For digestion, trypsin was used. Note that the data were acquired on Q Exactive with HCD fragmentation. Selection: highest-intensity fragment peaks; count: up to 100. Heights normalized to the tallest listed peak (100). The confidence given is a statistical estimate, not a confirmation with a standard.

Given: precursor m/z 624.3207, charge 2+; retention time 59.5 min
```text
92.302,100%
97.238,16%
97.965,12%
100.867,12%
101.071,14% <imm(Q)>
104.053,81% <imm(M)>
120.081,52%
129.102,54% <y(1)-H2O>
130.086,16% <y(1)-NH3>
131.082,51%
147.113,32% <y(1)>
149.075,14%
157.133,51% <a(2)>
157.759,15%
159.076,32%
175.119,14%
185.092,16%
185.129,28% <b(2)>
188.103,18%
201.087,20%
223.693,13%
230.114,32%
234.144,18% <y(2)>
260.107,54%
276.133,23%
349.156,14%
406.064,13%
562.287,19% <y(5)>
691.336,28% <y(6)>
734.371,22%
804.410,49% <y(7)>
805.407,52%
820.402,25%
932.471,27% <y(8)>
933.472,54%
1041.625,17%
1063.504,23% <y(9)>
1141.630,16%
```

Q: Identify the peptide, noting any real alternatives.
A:
1) LAMQLEEQASK, probability 99%

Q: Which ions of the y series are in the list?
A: y1, y2, y5, y6, y7, y8 and y9.

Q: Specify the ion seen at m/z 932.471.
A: What appears at m/z 932.471 is y(8), namely the last 8 residues (QLEEQASK), charge 1+.

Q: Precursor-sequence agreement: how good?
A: Theoretical m/z 624.3186; mass error +3.3 ppm.

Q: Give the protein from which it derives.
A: Kinesin-like protein KIF2C (Kif2c, Q922S8), residues 702 to 712.